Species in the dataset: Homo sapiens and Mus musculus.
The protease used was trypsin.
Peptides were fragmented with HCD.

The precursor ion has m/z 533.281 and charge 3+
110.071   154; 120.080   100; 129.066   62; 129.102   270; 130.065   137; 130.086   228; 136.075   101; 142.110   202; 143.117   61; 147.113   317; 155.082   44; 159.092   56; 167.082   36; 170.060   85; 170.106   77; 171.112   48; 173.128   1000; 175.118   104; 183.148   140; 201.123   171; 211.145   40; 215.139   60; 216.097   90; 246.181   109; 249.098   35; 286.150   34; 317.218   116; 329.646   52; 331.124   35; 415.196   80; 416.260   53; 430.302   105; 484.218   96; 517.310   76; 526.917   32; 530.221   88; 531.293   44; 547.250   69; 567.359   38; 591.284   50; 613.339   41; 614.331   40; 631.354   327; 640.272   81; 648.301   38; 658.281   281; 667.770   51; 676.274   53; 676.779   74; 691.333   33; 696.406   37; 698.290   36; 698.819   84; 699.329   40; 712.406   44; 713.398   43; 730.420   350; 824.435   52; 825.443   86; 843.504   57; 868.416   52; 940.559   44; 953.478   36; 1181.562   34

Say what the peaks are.
175.118 y(1) +R; 416.260 y(3) +LQ; 517.310 y(4) +T; 631.354 y(5) +N; 730.420 y(6) +V; 843.504 y(7) +L; 940.559 y(8) +P; 155.082 b(2) +PG; 415.196 b(4) +PY; 530.221 b(5) +D; 658.281 b(6) +Q; 868.416 b(8) +PL; 286.150 y(2)-NH3; 613.339 y(5)-H2O; 614.331 y(5)-NH3; 712.406 y(6)-H2O; 713.398 y(6)-NH3; 640.272 b(6)-H2O; 136.075 immonium Y

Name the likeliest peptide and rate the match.
PGPYDQPLVNTLQR
ID confidence: firm, 99%

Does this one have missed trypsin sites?
None were missed.

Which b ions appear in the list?
b2, b4, b5, b6 and b8.

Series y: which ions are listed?
y1, y3, y4, y5, y6, y7 and y8.

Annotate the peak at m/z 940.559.
The ion at m/z 940.559 is y(8), corresponding to the last 8 residues (PLVNTLQR), charge 1+.